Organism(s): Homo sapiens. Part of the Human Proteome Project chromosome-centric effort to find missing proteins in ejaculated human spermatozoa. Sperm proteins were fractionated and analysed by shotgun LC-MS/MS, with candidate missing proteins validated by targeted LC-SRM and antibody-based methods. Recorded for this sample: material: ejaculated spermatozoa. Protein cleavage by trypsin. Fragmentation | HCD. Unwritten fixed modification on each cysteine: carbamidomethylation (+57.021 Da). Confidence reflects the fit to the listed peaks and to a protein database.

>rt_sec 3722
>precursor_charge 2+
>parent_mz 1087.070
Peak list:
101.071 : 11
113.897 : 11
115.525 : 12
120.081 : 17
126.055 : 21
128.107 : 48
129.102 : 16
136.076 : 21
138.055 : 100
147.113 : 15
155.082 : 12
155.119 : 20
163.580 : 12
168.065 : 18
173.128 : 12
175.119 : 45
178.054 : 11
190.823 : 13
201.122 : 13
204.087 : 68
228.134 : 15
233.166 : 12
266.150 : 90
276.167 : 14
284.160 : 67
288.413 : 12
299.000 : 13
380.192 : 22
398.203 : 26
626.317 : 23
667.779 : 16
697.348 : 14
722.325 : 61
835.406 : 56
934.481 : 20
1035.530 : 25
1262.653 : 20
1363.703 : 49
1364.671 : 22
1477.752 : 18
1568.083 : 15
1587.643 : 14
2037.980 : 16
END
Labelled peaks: 175.119 = y1 +R, 722.325 = y6, 835.406 = y7 +L, 934.481 = y8 +V, 1035.530 = y9 +T, 1262.653 = y11 +NL, 1363.703 = y12 +T, 284.160 = b2 +[Acetyl]-LQ, 398.203 = b3 +N, 626.317 = b5 +LD, 697.348 = b6 +A, 266.150 = b2-H2O, 380.192 = b3-H2O, 128.107 = a1, 173.128 = internal-TV-CO, 201.122 = internal-TV, 228.134 = internal-NL, 101.071 = Imm-Q
Suggested sequence: [Acetyl]-LQNLDALTNLTVLSMQSNR [99%]
Mods: acetylation on the N-terminus; Chemical formula: C91H157N27O32S; Share of listed intensity explained: 54%; Organism: Homo sapiens; Residues the ladder does not order: L1-Q2, L4-D5, N9-L10, S14-N18